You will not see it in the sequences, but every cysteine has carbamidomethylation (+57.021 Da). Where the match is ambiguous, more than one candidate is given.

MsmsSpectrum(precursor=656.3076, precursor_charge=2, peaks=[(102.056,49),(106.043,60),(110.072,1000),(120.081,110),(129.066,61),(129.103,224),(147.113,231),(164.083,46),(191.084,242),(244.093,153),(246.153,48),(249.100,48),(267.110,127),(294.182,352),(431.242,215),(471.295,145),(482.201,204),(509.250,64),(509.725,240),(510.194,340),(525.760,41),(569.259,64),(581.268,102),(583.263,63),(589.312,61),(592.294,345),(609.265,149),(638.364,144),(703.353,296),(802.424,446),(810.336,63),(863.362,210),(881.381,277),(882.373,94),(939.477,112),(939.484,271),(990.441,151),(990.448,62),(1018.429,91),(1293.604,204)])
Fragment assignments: 102.056 = imm. E, 110.072 = imm. H, 120.081 = imm. F, 129.066 = b2, 129.103 = y1-H2O, 147.113 = y1, 244.093 = b3, 249.100 = internal-EH-H2O, 267.110 = internal-EH, 294.182 = y2, 431.242 = y3, 482.201 = a5, 509.725 = b10^2, 510.194 = b5, 525.760 = y9-H2O^2, 581.268 = a6, 583.263 = b11^2, 589.312 = y5, 609.265 = b6, 703.353 = y6, 802.424 = y7, 810.336 = b8, 863.362 = b9-H2O, 881.381 = b9, 939.477 = y8, 990.441 = a10, 1018.429 = b10
Interpretation: AGDEHVNSAHFK
Confidence in the match: 99%
Chemical formula: C56H82N18O19 | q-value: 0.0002 | From protein: Antibiotic biosynthesis monooxygenase (SRIMR7_09390, A0ABY3YWC6) | Neutral mass: 1310.601 Da

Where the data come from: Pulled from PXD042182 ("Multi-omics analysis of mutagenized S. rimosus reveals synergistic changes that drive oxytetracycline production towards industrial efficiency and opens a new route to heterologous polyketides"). Organism of origin: Streptomyces rimosus subsp. rimosus. Experimental condition: material: cells. The digest was prepared with trypsin. Instrument used: Q Exactive HF. Note that fragments of known charge are reported as if singly charged.